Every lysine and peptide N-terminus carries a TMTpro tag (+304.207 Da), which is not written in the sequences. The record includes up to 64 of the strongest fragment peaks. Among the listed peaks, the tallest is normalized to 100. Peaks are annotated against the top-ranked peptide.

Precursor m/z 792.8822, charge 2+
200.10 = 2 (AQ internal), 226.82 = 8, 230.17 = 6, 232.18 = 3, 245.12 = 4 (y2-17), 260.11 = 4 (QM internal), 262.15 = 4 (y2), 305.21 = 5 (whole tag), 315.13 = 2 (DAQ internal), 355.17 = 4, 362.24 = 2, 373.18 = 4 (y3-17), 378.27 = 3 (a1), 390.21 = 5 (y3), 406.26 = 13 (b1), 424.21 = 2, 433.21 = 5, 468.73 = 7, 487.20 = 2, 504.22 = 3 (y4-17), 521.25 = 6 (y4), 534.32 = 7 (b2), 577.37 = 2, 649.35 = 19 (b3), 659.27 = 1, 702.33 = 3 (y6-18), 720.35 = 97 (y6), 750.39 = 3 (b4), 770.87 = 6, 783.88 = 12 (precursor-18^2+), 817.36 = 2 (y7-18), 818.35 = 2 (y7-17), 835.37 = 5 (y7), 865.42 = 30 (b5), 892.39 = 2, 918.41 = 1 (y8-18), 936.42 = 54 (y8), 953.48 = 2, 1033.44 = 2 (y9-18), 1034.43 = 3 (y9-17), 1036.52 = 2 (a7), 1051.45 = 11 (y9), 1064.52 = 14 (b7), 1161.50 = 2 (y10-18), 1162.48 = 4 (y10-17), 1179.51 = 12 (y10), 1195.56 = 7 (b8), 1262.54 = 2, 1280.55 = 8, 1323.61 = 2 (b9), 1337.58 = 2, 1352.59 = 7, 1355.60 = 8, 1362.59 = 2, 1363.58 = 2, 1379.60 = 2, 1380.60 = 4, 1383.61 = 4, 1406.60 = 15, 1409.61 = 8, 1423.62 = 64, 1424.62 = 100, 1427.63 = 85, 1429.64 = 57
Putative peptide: TQDTDAQMQSR (99%)
Modifications: only the fixed ones
Molecular formula: C56[13C]7H106N18[15N]2O25S
Calculated monoisotopic mass: 1583.7534 Da
Share of listed intensity explained: 45%
Protein's organism: Bdellovibrio bacteriovorus
Neutral mass: 1583.750 Da

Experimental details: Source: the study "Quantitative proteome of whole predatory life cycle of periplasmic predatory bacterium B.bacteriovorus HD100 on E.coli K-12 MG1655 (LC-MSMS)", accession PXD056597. Material from Bdellovibrio bacteriovorus HD100 was analysed. The peptides come from proteins digested with trypsin. Spectra from Orbitrap Fusion Lumos.